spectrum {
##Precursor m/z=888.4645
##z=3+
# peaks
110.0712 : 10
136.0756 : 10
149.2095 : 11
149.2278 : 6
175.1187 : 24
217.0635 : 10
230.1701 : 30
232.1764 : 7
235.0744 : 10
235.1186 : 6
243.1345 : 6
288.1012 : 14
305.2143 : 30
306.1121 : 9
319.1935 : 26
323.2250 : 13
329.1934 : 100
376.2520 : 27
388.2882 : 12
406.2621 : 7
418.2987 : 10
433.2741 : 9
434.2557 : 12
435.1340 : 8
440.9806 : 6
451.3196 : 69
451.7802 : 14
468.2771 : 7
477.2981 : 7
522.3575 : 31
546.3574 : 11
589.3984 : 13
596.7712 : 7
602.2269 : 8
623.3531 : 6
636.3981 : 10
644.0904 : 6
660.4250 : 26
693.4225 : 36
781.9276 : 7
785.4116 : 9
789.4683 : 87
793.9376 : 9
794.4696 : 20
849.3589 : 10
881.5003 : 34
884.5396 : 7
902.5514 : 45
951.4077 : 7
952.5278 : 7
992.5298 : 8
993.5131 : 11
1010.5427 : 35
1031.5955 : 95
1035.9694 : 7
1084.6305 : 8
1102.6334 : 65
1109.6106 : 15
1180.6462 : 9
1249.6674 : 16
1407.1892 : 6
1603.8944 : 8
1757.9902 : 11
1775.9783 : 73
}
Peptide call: (+304.21)-ELLELEAM(+15.99)SM(+15.99)AVESTGNAK(+304.21) (99%)
Measured neutral mass: 2662.372 Da
Fragment ions:
| m/z | ion |
|---|---|
| 217.0635 | int M(+15.99)S-H2O |
| 235.0744 | int M(+15.99)S |
| 243.1345 | int LE |
| 288.1012 | int AM(+15.99)S-H2O |
| 305.2143 | whole tag |
| 306.1121 | int AM(+15.99)S |
| 406.2621 | a1 |
| 434.2557 | b1 |
| 451.3196 | y1 |
| 522.3575 | y2 |
| 636.3981 | y3 |
| 660.4250 | b3 |
| 693.4225 | y4 |
| 789.4683 | b4 |
| 794.4696 | y5 |
| 881.5003 | y6 |
| 884.5396 | b5-H2O |
| 902.5514 | b5 |
| 992.5298 | y7-H2O |
| 993.5131 | y7-NH3 |
| 1010.5427 | y7 |
| 1031.5955 | b6 |
| 1084.6305 | b7-H2O |
| 1102.6334 | b7 |
| 1109.6106 | y8 |
| 1180.6462 | y9 |
| 1249.6674 | b8 |

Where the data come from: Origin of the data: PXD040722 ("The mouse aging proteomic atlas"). This one is from Mus musculus. Proteomic atlas of aging across eight mouse tissues (aorta, brain, heart, kidney, liver, lung, gastrocnemius muscle, abdominal skin) from male mice aged 6, 15, 24 and 30 months, with 4 biological replicates per age. Whole-tissue lysates and, for five tissues, a low-soluble protein-enriched fraction were analysed with TMT16plex labelling, so each multiplexed run combines all ages. Digestion protease: trypsin. Mass spectrometer: Orbitrap Fusion Lumos.